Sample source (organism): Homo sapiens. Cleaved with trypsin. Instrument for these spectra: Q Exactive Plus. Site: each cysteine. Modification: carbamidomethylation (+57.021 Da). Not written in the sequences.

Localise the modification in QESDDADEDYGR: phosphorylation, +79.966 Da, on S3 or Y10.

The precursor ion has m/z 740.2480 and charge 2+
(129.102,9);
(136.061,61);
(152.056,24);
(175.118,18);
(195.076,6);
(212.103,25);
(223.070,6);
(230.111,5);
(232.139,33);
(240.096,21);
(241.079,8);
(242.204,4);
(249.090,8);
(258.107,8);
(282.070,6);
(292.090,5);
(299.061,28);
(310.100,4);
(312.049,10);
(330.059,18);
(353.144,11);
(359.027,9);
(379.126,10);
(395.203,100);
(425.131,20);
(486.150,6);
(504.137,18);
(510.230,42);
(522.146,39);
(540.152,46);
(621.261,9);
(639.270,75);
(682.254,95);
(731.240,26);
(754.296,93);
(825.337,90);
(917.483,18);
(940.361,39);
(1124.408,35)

Supporting ion data: y3 at 395.203, y6 at 754.296 and y7 at 825.337. Fit: S3, not Y10. site: S3 | peptide: QES[+79.9663]DDADEDYGR.

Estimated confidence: 99%
Peaks accounted for: 175.118 is y1, 230.111 is a2, 232.139 is y2, 240.096 is b2-18, 241.079 is b2-17, 258.107 is b2, 395.203 is y3, 510.230 is y4, 621.261 is y5-18, 639.270 is y5, 731.240 is precursor-18(2+), 754.296 is y6, 825.337 is y7, 940.361 is y8, 1124.408 is y10-98